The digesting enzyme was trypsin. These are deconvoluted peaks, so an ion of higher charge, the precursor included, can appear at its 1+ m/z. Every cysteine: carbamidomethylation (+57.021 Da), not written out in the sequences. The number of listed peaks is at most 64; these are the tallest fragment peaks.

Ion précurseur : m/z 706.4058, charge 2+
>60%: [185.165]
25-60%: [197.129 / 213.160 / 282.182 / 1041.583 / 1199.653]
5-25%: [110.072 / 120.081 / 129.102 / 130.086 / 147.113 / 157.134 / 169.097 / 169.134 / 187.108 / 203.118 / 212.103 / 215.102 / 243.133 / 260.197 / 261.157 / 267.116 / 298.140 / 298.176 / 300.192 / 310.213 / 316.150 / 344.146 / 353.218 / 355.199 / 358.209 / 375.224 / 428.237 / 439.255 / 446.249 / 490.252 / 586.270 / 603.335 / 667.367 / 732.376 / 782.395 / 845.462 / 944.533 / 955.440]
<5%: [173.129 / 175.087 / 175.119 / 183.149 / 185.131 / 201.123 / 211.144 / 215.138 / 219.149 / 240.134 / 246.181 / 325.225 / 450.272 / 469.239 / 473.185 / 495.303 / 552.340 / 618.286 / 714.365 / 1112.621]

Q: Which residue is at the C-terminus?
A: Lysine (K)

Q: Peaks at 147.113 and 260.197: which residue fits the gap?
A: A gap of 113.084 fits leucine or isoleucine (L/I), residue mass 113.084.

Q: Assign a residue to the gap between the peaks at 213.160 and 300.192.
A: That is a gap of 87.032, so it matches serine (S) (residue mass 87.032).

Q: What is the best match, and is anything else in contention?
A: {"IVSAPVIELDDLK": 0.99}

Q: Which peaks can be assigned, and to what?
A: 185.165: a2, 1041.583: y9, 213.160: b2, 282.182: b3-H2O, 1199.653: y11, 197.129: int(PV), 845.462: y7, 169.134: int(PV-CO), 147.113: y1, 129.102: y1-H2O, 260.197: y2, 732.376: y6, 300.192: b3, 439.255: int(PVIE), 603.335: y5, 310.213: int(PVI), 130.086: y1-NH3, 490.252: y4, 375.224: y3, 667.367: int(PVIELD), 243.133: int(IE), 169.097: int(AP), 944.533: y8, 187.108: int(VS), 353.218: b4-H2O, 355.199: int(VSAP), 344.146: int(LDD), 552.340: int(PVIEL), 215.138: int(IE-CO), 1112.621: y10, 473.185: int(ELDD), 450.272: b5-H2O, 714.365: y6-H2O

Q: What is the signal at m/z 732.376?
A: The signal at m/z 732.376 is annotated y6: the last 6 residues (ELDDLK), charge 1+.